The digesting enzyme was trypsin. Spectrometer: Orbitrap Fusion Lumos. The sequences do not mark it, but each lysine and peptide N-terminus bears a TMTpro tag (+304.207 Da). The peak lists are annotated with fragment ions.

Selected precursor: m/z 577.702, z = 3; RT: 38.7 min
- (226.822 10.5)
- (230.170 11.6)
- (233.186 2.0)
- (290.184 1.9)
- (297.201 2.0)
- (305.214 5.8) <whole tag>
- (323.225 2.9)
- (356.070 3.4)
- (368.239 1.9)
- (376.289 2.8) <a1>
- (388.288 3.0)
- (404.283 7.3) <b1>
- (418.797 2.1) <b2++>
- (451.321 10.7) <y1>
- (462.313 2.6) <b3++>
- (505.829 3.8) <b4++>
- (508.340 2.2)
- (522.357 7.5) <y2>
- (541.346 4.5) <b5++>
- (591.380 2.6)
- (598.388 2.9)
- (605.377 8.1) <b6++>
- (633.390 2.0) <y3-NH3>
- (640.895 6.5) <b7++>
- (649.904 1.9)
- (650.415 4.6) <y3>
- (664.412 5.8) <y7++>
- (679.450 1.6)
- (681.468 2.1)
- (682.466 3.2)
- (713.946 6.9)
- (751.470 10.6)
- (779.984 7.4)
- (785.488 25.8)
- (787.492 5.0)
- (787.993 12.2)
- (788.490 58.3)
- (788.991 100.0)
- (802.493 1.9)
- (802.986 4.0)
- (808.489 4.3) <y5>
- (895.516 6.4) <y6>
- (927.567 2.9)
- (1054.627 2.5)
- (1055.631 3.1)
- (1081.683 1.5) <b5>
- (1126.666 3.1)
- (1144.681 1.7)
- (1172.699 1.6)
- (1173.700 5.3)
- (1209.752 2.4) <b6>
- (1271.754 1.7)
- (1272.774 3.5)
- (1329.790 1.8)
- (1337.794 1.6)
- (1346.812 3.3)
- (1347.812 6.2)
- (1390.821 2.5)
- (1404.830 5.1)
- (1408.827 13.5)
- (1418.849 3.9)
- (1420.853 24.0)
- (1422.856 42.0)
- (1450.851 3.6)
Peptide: VKSSAQAK [secure]
Molecular formula: C58[13C]21H138N14[15N]6O21 | Matched intensity: 17% | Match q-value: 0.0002 | Residues whose order the peaks leave open: none